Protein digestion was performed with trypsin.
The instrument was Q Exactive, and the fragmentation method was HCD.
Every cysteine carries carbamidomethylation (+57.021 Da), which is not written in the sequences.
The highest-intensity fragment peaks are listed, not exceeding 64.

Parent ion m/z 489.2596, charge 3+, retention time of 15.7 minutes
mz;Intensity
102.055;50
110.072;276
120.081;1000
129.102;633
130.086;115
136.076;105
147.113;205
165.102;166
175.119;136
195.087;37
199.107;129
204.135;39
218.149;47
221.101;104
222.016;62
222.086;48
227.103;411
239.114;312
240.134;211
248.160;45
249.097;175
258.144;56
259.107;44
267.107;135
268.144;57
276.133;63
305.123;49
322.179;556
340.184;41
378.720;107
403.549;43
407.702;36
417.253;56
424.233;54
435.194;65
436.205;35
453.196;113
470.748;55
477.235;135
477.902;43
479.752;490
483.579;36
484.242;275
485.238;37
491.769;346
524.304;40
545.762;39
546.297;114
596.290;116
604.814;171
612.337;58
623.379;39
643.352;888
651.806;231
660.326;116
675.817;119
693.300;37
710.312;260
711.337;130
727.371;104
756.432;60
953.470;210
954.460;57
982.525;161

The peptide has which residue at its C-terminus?
R = arginine.

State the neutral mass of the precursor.
First m/z − 1.00728, then × 3: 1464.757 Da.

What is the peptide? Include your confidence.
KEPEPELPENKR
Match confidence: 99%

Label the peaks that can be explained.
- y5, 643.352
- y5^2+, 322.179
- y8^2+, 491.769
- b4, 484.242
- b2-H2O, 240.134
- y10^2+, 604.814
- y8, 982.525
- y1, 175.119
- y11-H2O^2+, 660.326
- y4, 546.297
- int EPEP, 453.196
- y6^2+, 378.720
- y6, 756.432
- y3, 417.253
- b2, 258.144
- E immonium, 102.055
- int PEL, 340.184
- b6-NH3, 693.300
- p-NH3^3+, 483.579

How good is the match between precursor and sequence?
From the calculated m/z, 489.2597, an error of -0.2 ppm follows.

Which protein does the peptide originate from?
Stress-induced-phosphoprotein 1 (PSYICH_LOCUS12212, A0A9P0D9B6), residues 216 to 227.

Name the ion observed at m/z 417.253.
At m/z 417.253 the ion is y3, which denotes the last 3 residues (NKR), charge 1+.